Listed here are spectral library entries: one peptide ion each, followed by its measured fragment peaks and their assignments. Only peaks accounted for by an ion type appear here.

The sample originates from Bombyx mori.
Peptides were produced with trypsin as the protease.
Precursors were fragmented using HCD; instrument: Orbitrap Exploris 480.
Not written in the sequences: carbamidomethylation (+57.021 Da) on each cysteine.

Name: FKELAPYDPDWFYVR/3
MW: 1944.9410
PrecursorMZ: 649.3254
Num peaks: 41
158.094 4 y1-NH3
159.093 56 immonium W
169.098 6 AP internal
175.120 37 y1
185.093 25 DP-CO internal
213.088 44 DP internal
215.141 6 EL-CO internal
233.130 26 PY-CO internal
243.135 8 EL internal
257.163 7 y2-NH3
261.125 11 PY internal
274.189 13 y2
276.172 16 b2
302.116 4 DW internal
314.175 7 ELA internal
328.117 10 DPD internal
343.698 6 b6²⁺
371.234 4 KEL internal
376.153 72 PYD internal
387.207 5 b3-H2O
399.168 10 PDW internal
405.217 14 b3
420.227 7 y3-NH3
437.254 49 y3
442.270 15 KELA internal
447.190 16 APYD internal
491.746 18 y7²⁺
546.236 5 PDWF internal
561.343 9 a5
571.328 4 b5-H2O
584.323 75 y4
588.230 7 PYDPD internal
589.339 41 b5
686.392 8 b6
770.404 99 y5
849.453 6 b7
885.432 60 y6
964.481 17 b8
982.485 100 y7
1097.513 17 y8
1176.565 5 b10
Confidence: secure

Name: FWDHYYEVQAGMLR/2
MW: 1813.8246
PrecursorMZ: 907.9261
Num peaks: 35
159.093 7 immonium W
175.120 19 y1
225.100 17 DH-CO internal
253.095 25 DH internal
271.179 4 y2-NH3
273.137 10 HY-CO internal
288.205 3 y2
301.131 12 HY internal
302.114 3 WD internal
306.162 12 a2
334.157 7 b2
357.180 7 EVQ internal
416.160 11 DHY internal
439.173 6 WDH internal
449.184 6 b3
476.268 7 y4
547.306 11 y5
558.250 21 a4
586.245 19 b4
675.365 18 y6
683.838 17 y11²⁺
721.313 18 a5
741.351 9 y12²⁺
749.310 15 b5
774.435 26 y7
834.392 6 y13²⁺
898.923 5 precursor-H2O²⁺
903.479 35 y8
912.370 6 b6
1041.417 7 b7
1066.543 100 y9
1140.493 5 b8
1229.609 83 y10
1366.669 17 y11
1481.695 20 y12
Confidence: secure

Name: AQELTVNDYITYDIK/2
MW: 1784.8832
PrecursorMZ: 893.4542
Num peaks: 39
172.109 6 a2
183.078 43 b2-NH3
197.130 6 LT-H2O internal
200.104 100 b2
215.141 14 LT internal
225.125 4 EL-H2O internal
243.136 6 EL internal
258.110 13 QE internal
260.199 23 y2
301.152 4 a3
312.121 14 b3-NH3
326.173 12 ELT-H2O internal
329.148 73 b3
344.183 6 ELT internal
371.194 6 QEL internal
375.226 14 y3
380.147 12 TYD internal
393.142 14 NDY internal
414.236 4 a4
430.196 7 TVND internal
442.233 8 b4
492.211 4 VNDY internal
493.231 8 DYIT internal
506.227 7 NDYI internal
525.271 7 b5-H2O
538.291 18 y4
543.282 6 b5
624.343 4 b6-H2O
639.340 43 y5
915.489 18 y7
1030.515 14 y8
1127.535 4 y9-NH3
1144.560 43 y9
1243.630 28 y10
1327.641 3 y11-NH3
1344.678 39 y11
1457.764 15 y12
1568.787 4 y13-H2O
1586.807 13 y13
Confidence: secure

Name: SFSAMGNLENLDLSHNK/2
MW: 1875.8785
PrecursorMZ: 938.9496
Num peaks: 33
159.078 8 SA internal
201.125 7 LS internal
207.114 100 a2
225.099 8 SH internal
228.136 7 NL internal
235.109 66 b2
252.110 9 HN internal
261.157 35 y2
303.113 11 MGN internal
304.131 72 b3-H2O
322.142 41 b3
375.169 78 b4-H2O
393.180 25 b4
398.217 41 y3
485.250 52 y4
598.336 39 y5
677.348 10 y12²⁺
678.256 8 b7-NH3
696.335 7 y6-NH3
713.363 39 y6
826.449 21 y7
923.456 14 y8-NH3
1051.524 16 y9-H2O
1069.532 65 y9
1165.588 7 y10-NH3
1182.621 36 y10
1279.640 8 y11-NH3
1296.665 26 y11
1353.686 98 y12
1467.709 11 y13-NH3
1484.727 40 y13
1555.767 12 y14
1642.798 15 y15
Confidence: secure